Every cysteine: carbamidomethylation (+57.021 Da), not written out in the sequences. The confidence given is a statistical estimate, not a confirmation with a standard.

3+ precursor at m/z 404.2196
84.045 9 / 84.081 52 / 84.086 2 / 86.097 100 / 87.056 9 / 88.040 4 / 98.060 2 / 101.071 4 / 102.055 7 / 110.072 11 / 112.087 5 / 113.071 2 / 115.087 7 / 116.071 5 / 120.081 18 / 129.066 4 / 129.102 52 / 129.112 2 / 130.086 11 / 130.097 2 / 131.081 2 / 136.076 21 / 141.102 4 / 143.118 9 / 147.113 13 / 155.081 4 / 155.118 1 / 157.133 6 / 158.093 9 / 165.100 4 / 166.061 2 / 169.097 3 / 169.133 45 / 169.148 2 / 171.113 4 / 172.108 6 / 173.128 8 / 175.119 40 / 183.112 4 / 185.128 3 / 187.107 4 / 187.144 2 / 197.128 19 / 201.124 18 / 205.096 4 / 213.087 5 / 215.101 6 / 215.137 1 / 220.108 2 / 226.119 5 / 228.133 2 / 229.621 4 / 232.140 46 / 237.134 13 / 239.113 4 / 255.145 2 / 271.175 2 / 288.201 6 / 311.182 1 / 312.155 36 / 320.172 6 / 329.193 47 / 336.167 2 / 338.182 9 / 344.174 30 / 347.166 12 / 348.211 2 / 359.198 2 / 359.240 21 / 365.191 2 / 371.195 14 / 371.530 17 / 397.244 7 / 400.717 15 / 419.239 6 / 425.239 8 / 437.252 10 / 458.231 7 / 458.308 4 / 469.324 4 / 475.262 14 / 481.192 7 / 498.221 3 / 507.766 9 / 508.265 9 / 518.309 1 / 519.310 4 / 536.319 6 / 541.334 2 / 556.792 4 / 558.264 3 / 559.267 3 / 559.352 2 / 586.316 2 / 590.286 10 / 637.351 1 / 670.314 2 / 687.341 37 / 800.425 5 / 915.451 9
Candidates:
1) VPVDLPDRSGR: 90%
Molecular formula: C51H87N17O17
Error: -7.9 ppm
Explained intensity: 43%
Backbone bonds with an ion: 9 of 10
From protein: AAA+ ATPase domain-containing protein (PANT1444_LOCUS8051, A0A7S0HLB4)
Protein's organism: Phaeocystis antarctica
Fragment matches: 86.10 [immonium L/I], 129.11 [immonium R], 158.09 [y1-NH3], 169.13 [a2], 175.12 [y1], 197.13 [b2], 229.62 [y4-NH3²⁺], 232.14 [y2], 344.17 [y6²⁺], 371.20 [y10³⁺], 371.53 [y10³⁺ M+1], 400.72 [y7²⁺], 458.23 [y8²⁺], 475.26 [y4], 507.77 [y9²⁺], 508.27 [y9²⁺ M+1], 590.29 [y5], 670.31 [y6-NH3], 687.34 [y6], 800.43 [y7], 915.45 [y8]

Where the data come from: Taxonomy: Phaeocystis antarctica. Tryptic digests of culture proteins; trap and C18 reverse-phase nano-LC (140 min gradient) on a Q Exactive Orbitrap, data-dependent top-10 MS2, label-free. Digested with trypsin. Instrument used: Q Exactive.